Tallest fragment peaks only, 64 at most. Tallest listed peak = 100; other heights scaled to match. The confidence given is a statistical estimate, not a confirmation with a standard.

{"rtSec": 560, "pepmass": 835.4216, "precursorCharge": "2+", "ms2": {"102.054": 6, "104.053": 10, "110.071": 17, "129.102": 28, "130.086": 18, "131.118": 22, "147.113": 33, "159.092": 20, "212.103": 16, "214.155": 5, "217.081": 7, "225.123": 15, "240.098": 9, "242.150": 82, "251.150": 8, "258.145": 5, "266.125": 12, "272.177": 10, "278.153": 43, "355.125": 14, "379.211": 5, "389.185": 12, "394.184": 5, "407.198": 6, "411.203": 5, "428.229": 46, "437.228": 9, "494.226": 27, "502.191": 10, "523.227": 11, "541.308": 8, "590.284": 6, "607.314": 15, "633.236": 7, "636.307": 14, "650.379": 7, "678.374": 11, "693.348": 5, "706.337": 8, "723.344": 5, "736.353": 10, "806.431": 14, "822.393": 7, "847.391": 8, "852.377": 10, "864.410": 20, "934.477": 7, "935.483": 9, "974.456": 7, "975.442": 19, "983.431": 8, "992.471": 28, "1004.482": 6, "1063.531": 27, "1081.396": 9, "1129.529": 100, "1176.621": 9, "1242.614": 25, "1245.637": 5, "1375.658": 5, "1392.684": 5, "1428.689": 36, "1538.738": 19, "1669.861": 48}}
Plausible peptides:
  LQWLHQQELSEMK (0.99)
Modifications: none
Formula: C74H116N20O22S
Bonds covered: 11 of 12
Observed mass: 1668.829 Da
Residues the ladder does not order: L1-Q2
Explained peaks:
| m/z | ion |
|---|---|
| 1129.529 | y9+ |
| 242.150 | b2+ |
| 428.229 | b3+ |
| 278.153 | y2+ |
| 1428.689 | y11+ |
| 147.113 | y1+ |
| 129.102 | y1-H2O+ |
| 992.471 | y8+ |
| 1063.531 | b8+ |
| 494.226 | y4+ |
| 1242.614 | y10+ |
| 159.092 | imm W |
| 864.410 | y7+ |
| 975.442 | y8-NH3+ |
| 1538.738 | y12-H2O+ |
| 130.086 | y1-NH3+ |
| 110.071 | imm H |
| 225.123 | b2-NH3+ |
| 607.314 | y5+ |
| 806.431 | b6+ |
| 266.125 | int(HQ) |
| 389.185 | y3-H2O+ |
| 678.374 | b5+ |
| 523.227 | int(HQQE) |
| 104.053 | imm M |
| 736.353 | y6+ |
| 1176.621 | b9+ |
| 437.228 | int(WLH) |
| 847.391 | y7-NH3+ |
| 706.337 | y11-NH3++ |
| 541.308 | b4+ |
| 251.150 | int(LH) |
| 217.081 | int(SE) |
| 974.456 | y8-H2O+ |
| 650.379 | a5+ |
| 934.477 | b7+ |
| 407.198 | y3+ |
| 102.054 | imm E |
| 590.284 | y5-NH3+ |
| 394.184 | int(HQQ) |
| 1375.658 | b11-NH3+ |
| 1392.684 | b11+ |
| 1245.637 | b10-H2O+ |
| 379.211 | int(LHQ) |
| 411.203 | b3-NH3+ |
| 214.155 | a2+ |

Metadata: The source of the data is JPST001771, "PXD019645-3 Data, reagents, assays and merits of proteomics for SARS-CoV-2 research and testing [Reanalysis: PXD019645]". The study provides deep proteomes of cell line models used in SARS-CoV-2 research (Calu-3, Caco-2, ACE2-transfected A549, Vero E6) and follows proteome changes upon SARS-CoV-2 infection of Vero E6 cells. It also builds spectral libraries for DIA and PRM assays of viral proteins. Sample conditions: material: cells. enzyme=trypsin. The spectra were recorded on Orbitrap Fusion Lumos.